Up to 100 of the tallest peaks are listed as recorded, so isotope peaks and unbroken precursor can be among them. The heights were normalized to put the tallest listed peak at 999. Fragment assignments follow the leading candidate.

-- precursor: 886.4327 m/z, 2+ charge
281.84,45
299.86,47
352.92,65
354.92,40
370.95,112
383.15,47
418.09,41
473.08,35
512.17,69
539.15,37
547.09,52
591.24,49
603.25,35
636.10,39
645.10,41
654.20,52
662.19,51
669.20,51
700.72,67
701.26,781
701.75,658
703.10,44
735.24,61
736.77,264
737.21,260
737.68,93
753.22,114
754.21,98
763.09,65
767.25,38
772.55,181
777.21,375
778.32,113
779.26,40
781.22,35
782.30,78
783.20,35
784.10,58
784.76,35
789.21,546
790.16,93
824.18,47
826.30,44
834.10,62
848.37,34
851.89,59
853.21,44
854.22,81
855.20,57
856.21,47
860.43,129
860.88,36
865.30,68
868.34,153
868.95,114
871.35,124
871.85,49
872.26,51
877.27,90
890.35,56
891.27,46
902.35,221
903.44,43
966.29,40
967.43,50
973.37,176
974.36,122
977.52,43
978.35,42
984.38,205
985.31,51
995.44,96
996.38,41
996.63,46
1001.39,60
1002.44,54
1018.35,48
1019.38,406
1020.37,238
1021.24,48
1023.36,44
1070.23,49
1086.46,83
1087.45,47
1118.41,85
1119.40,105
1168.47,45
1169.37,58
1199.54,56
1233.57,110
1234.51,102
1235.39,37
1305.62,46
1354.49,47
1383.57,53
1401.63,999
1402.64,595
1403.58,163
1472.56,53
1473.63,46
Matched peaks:
m/z 418.09: y4+
m/z 547.09: y5+
m/z 662.19: y6+
m/z 777.21: y7+
m/z 890.35: y8+
m/z 1019.38: y9+
m/z 1118.41: y10+
m/z 1233.57: y11+
m/z 1401.63: y13+
m/z 701.26: y13++
m/z 1472.56: y14+
m/z 736.77: y14++
m/z 772.55: y15++
m/z 370.95: b4+
m/z 539.15: b6+
m/z 654.20: b7+
m/z 753.22: b8+
m/z 995.44: b10+
m/z 1354.49: b13+
m/z 645.10: y6-NH3+
m/z 1001.39: y9-H2O+
m/z 1383.57: y13-H2O+
m/z 352.92: b4-H2O+
m/z 636.10: b7-H2O+
m/z 735.24: b8-H2O+
m/z 977.52: b10-H2O+
m/z 854.22: a9+
m/z 877.27: prec-H2O++
m/z 778.32: y7+ 13C
m/z 996.38: b10+ 13C
m/z 1020.37: y9+ 13C
m/z 1234.51: y11+ 13C
m/z 1402.64: y13+ 13C
m/z 1473.63: y14+ 13C
Possible peptides:
* EVAAPADVEIN(deam)DELASK - 0.99
Precursor error: -0.8 ppm
Backbone bonds with an ion: 11 of 16
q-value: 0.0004

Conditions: Organism: Rhizobium cf. leguminosarum. The sample: material: whole cell lysate; treatment: sulfoquinovose. The protease here was trypsin. The instrument in this experiment was LTQ Orbitrap Elite; ions were fragmented by CID. Fragment masses are of low resolution, good to about 0.5 m/z.